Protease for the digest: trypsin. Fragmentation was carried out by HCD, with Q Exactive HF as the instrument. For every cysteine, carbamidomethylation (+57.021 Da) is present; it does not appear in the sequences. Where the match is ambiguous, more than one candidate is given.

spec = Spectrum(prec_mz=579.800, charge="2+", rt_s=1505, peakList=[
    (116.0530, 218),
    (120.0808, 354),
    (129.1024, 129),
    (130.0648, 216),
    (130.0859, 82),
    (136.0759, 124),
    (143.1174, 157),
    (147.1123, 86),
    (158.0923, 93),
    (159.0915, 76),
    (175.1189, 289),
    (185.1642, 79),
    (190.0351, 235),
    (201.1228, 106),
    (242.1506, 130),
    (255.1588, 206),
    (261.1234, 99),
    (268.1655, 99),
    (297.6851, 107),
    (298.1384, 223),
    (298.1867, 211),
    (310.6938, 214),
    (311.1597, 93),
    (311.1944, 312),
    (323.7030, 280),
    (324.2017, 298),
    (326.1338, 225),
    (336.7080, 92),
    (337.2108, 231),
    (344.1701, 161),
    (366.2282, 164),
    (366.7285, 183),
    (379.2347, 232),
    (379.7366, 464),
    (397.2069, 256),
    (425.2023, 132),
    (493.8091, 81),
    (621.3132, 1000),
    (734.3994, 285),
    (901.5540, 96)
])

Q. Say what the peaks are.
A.
Imm-Y: 136.0759
y1-NH3: 158.0923
Imm-W: 159.0915
y1: 175.1189
a3: 298.1384
y4^2+: 311.1597
b3: 326.1338
y2-NH3: 344.1701
a4: 397.2069
b4: 425.2023
y4: 621.3132
y5: 734.3994

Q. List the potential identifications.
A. [-17.0265]-QDVVLPYWR, firm

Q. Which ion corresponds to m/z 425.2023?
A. That peak, m/z 425.2023, is b4: the first 4 residues (QDVV), charge 1+.

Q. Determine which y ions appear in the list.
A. y1, y4 and y5.

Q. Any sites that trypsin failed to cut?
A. None.